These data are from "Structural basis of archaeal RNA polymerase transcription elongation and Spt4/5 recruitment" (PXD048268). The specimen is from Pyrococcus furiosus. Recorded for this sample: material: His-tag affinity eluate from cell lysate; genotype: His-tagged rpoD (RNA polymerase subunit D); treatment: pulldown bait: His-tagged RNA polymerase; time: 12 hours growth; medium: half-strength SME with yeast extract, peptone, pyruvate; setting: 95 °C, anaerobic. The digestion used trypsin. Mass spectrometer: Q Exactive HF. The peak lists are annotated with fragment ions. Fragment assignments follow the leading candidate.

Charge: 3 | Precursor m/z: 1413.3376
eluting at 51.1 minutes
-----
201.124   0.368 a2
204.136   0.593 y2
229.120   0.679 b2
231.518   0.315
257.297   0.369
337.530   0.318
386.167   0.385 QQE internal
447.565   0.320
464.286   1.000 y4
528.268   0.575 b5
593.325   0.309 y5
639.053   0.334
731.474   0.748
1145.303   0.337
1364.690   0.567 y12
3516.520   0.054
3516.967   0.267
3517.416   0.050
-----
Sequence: DIVEAVGNDPEVQQIM[+15.9949]FDNLEDASDITTQQEALEFIGK (prob. 0.60); something else (prob. 0.40)
Neutral mass: 4236.991 Da